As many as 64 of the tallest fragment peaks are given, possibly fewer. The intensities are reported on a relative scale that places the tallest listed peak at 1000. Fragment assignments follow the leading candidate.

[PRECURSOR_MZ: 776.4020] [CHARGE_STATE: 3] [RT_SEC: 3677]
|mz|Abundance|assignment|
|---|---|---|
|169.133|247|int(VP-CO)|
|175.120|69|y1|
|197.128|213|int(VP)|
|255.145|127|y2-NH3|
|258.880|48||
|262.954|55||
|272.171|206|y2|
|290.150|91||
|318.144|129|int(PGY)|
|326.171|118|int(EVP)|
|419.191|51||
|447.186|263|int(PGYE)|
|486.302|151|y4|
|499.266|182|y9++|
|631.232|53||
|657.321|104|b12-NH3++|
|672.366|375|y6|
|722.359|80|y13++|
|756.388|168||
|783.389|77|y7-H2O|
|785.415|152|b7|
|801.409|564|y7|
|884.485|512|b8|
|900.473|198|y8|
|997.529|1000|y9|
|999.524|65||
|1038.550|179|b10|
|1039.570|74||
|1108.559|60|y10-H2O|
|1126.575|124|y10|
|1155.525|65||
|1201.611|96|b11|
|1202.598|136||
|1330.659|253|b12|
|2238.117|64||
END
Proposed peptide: KPPFSVEVPGYEPVEGETIPR (0.99)
Theoretical neutral mass: 2326.1845 Da; Precursor error: -0.1 ppm; Matched intensity: 86%; Cleavages seen: 11 of 20; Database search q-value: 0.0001; From protein: AMP-dependent synthetase/ligase domain-containing protein (ASPBRDRAFT_43208, A0A1L9UJP5); Species: Aspergillus brasiliensis; Measured neutral mass: 2326.184 Da; Order not shown by the fragments: K1-E7, P9-G10, G16-E17, T18-I19

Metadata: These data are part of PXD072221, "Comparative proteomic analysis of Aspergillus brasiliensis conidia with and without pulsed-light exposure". The sample is from Aspergillus brasiliensis CBS 101740. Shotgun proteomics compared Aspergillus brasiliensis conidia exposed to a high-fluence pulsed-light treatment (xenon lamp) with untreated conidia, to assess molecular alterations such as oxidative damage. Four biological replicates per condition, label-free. The sample: strain: CBS 101740; material: conidia; treatment: untreated control; dose: 0 J/cm2. Proteins were cut into peptides with trypsin. Measured on Q Exactive HF.